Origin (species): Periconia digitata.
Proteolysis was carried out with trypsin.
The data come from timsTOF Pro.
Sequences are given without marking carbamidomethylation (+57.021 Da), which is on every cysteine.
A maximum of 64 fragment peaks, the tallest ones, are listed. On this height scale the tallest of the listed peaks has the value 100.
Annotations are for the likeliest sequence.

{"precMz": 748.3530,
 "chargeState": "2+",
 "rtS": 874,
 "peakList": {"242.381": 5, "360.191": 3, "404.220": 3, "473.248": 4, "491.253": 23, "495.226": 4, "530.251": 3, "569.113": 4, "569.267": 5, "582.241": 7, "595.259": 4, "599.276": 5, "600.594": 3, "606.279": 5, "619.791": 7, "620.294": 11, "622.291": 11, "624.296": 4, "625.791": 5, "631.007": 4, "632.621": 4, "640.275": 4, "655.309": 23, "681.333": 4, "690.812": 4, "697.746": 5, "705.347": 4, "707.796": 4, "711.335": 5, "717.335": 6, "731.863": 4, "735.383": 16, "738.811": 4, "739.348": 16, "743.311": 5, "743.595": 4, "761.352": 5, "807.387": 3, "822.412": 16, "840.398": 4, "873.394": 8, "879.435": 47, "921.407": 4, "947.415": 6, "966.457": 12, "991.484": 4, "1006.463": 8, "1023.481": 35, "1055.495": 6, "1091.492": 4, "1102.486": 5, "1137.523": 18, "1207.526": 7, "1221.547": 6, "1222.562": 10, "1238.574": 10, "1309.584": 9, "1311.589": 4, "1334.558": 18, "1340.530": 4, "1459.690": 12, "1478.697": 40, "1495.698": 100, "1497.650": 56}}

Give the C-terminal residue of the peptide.
Residue: arginine (R).

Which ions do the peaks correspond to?
404.22 [y4+], 491.25 [y5+], 622.29 [y6+], 735.38 [y7+], 822.41 [y8+], 879.44 [y9+], 966.46 [y10+], 1023.48 [y11+], 1137.52 [y12+], 569.27 [y12++], 1238.57 [y13+], 619.79 [y13++], 655.31 [y14++], 530.25 [b6+], 761.35 [b9+], 473.25 [y5-H2O+], 1006.46 [y11-NH3+], 1221.55 [y13-NH3+], 599.28 [b7-H2O+], 739.35 [precursor-H2O++]

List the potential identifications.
{"SVATNGSGSLMSGTAR": "almost certain"}

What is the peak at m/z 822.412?
m/z 822.412: y8+, the last 8 residues (SLMSGTAR), charge 1+.

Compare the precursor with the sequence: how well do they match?
Computed m/z 748.3621, giving -12.2 ppm error.

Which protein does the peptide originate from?
TOG domain-containing protein (PDIGIT_LOCUS7160, A0A9W4UFU2), residues 611 to 626.

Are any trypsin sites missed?
None present.